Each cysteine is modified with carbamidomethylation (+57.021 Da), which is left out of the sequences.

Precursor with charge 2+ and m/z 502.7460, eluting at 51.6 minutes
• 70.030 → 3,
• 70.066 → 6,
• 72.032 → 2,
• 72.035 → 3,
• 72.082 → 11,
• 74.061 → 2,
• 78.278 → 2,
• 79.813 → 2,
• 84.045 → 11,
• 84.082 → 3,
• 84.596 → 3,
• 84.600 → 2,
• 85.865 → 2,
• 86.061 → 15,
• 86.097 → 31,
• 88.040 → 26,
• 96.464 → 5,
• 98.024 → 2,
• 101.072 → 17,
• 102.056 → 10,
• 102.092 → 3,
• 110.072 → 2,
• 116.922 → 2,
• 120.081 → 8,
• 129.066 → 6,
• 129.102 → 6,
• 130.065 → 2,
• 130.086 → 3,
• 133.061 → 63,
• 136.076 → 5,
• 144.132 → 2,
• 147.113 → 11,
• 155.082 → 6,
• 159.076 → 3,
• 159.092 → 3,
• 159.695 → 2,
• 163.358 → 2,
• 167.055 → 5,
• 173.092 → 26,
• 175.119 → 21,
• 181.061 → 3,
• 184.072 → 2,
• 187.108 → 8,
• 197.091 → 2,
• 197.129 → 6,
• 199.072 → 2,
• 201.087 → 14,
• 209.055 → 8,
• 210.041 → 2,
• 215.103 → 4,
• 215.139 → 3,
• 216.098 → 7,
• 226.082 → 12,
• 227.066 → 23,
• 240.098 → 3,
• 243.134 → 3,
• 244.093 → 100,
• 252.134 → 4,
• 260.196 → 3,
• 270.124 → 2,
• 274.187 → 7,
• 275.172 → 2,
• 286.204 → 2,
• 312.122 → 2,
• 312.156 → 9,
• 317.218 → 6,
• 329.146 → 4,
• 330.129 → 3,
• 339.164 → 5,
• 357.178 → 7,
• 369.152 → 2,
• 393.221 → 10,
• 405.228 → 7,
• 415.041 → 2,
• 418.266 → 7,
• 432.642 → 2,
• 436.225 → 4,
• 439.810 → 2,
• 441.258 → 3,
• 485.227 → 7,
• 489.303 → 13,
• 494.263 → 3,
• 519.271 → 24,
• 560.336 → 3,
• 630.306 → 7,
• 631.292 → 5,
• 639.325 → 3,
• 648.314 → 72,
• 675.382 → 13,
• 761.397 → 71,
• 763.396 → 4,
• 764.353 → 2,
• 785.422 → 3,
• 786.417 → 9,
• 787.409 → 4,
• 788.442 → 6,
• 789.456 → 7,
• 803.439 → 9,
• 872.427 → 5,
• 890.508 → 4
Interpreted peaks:
Imm-V: 72.082
Imm-E-18: 84.045
Imm-L/I: 86.097
a1: 88.040
Imm-Q: 101.072
Imm-E: 102.056
y1: 175.119
IE-28 internal: 215.139
a2: 216.098
b2-18: 226.082
b2-17: 227.066
IE internal: 243.134
b2: 244.093
y2: 274.187
b3-18: 339.164
b3: 357.178
y3: 405.228
y7-18(2+): 436.225
y4: 519.271
y5-18: 630.306
y5-17: 631.292
y5: 648.314
y6: 761.397
y7-17: 872.427
Sequences that fit:
1) DQIENMVR 0.99
Modified residues: none
Theoretical neutral mass: 1003.4757 Da
Matched intensity: 54%
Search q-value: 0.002
Protein match: Hsp-6 (WBGene00094658, A0A2A6BZN4)
Location: 530-537
Species: Pristionchus pacificus
Measured neutral mass: 1003.477 Da
Order not fixed by the main ion series: D1-Q2

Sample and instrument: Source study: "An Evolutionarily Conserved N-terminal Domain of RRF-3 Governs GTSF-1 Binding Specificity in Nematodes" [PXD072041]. The study covers Caenorhabditis briggsae and Pristionchus pacificus. Sample conditions: material: whole animals (gravid adults); genotype: wild type; treatment: IgG control (rabbit IgG); time: adult; extract: immunoprecipitation. The sample was digested using trypsin. Mass spectrometer Q Exactive Plus, fragmentation HCD.